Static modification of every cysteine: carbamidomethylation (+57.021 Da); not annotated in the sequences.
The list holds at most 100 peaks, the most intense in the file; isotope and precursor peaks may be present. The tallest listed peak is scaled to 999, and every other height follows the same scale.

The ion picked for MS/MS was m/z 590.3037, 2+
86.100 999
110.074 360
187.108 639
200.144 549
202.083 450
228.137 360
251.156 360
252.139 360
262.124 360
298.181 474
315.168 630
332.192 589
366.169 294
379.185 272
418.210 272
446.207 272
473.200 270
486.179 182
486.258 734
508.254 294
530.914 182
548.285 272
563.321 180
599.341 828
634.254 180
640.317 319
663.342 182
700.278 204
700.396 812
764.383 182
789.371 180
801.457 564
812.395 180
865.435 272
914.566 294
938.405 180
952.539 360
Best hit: NSLTTLAM[+15.9949]GGAK
Assignment confidence: very likely, 90%
Not ruled out: none in contention
PTMs: oxidation on M8
Matched intensity: 22%
Cleavages seen: 5 of 11
Source protein: NADP-specific glutamate dehydrogenase (gdhA, P55990)
Species: Helicobacter pylori
Measured neutral mass: 1178.593 Da
Fragment ions: {"202.083": "b2+", "315.168": "b3+", "332.192": "y4+", "663.342": "y7+", "700.396": "y8-CH4SO+", "764.383": "y8+", "865.435": "y9+"}

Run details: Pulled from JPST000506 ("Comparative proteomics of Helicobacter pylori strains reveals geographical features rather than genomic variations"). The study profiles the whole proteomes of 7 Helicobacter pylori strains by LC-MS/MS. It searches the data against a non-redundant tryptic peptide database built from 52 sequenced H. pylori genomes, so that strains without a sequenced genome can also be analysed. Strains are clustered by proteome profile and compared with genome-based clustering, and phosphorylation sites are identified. Sample details: organism: Helicobacter pylori. The enzyme used for digestion was trypsin.